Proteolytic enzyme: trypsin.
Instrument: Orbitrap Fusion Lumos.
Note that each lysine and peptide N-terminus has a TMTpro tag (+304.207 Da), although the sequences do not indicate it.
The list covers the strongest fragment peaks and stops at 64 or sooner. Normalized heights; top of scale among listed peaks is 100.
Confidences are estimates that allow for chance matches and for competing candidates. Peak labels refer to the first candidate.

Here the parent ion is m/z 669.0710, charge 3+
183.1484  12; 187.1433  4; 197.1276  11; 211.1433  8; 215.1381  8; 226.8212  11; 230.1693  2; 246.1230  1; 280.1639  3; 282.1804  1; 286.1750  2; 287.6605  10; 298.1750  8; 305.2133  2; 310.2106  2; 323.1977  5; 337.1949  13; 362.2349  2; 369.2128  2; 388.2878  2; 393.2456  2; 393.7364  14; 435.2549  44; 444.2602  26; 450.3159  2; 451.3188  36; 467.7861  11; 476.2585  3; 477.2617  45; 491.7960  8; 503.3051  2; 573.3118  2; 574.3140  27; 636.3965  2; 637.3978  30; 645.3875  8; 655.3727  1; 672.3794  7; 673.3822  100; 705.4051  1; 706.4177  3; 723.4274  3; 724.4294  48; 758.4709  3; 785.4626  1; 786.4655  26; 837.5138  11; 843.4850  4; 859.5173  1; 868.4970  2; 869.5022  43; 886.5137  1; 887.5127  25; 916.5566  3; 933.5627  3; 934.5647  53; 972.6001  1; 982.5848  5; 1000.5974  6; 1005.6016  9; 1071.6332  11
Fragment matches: PL-28 internal at 183.1484 | IT-28 internal at 187.1433 | PV internal at 197.1276 | PL internal at 211.1433 | IT internal at 215.1381 | PLS-18 internal at 280.1639 | IAP internal at 282.1804 | TIA internal at 286.1750 | PLS internal at 298.1750 | cleaved tag at 305.2133 | PVI internal at 310.2106 | b1 at 362.2349 | APLS internal at 369.2128 | y1 at 451.3188 | y5^2 at 467.7861 | b2 at 477.2617 | y6^2 at 503.3051 | b3 at 574.3140 | y2 at 637.3978 | a4 at 645.3875 | b4-18 at 655.3727 | b4 at 673.3822 | y3-18 at 706.4177 | y3 at 724.4294 | a5 at 758.4709 | b5 at 786.4655 | y4 at 837.5138 | a6 at 859.5173 | b6-18 at 869.5022 | b6 at 887.5127 | y5-18 at 916.5566 | y5 at 934.5647 | a7 at 972.6001 | b7-18 at 982.5848 | b7 at 1000.5974 | y6 at 1005.6016 | b8 at 1071.6332
Match: GDPVITIAPLSWK, confident, 99%
Molecular formula: C82[13C]14H155N17[15N]4O24
Share of listed intensity explained: 77%
Bonds covered: 12 of 12
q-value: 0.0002
Precursor neutral mass: 2004.191 Da
Order not shown by the fragments: none